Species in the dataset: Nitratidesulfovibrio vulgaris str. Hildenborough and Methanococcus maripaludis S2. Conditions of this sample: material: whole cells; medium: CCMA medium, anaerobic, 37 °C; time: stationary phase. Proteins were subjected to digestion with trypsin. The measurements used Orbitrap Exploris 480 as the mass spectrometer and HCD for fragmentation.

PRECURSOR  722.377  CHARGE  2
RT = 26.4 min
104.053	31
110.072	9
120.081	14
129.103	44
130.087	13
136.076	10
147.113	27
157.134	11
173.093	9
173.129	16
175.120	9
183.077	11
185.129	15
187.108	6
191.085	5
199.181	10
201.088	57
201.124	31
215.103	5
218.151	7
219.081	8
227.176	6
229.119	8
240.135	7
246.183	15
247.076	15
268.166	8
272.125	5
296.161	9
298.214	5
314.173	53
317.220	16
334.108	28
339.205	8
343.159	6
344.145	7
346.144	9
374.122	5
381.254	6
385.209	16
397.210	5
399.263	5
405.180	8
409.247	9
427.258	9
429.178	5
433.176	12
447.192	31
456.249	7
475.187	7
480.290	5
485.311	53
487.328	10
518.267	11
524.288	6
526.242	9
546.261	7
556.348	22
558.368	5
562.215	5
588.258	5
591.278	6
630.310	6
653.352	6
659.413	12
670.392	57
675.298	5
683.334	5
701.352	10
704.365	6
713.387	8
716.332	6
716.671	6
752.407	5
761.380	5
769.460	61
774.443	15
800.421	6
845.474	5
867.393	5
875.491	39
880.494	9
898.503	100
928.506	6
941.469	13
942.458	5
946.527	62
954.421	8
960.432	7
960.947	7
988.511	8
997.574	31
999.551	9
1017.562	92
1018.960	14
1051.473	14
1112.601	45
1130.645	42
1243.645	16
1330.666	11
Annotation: 104.053 (M immonium), 129.103 (y1-H2O), 130.087 (y1-NH3), 147.113 (y1), 173.129 (a2), 201.124 (b2), 240.135 (APA internal), 246.183 (y2), 317.220 (y3), 334.108 (SMD internal), 339.205 (PAAV internal), 344.145 (DVE internal), 346.144 (MDV internal), 429.178 (b4-H2O), 433.176 (SMDV internal), 447.192 (b4), 475.187 (MDVE internal), 485.311 (y5), 518.267 (a5), 546.261 (b5), 556.348 (y6), 670.392 (y7), 675.298 (b6), 769.460 (y8), 880.494 (y9-H2O), 898.503 (y9), 997.574 (y10), 1112.601 (y11), 1243.645 (y12), 1330.666 (y13)
Ranked matches: {"LSMDVEVNAPAAVK": 0.90}
Intensity explained: 46% | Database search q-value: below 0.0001 | Protein: Flagellar protein FliL (DVU_0047, Q72G16) | Protein positions: 96-109 | Species: Nitratidesulfovibrio vulgaris | Residues whose order the peaks leave open: P10-A11
Further peaks fit a co-eluting peptide: EAIIAATDTAGIVAK (2+), giving 201.088 (b2), 218.151 (y2), 314.173 (b3), 427.258 (b4), 487.328 (y5), 659.413 (y7), 774.443 (y8), 875.491 (y9), 946.527 (y10), 1017.562 (y11), 1130.645 (y12)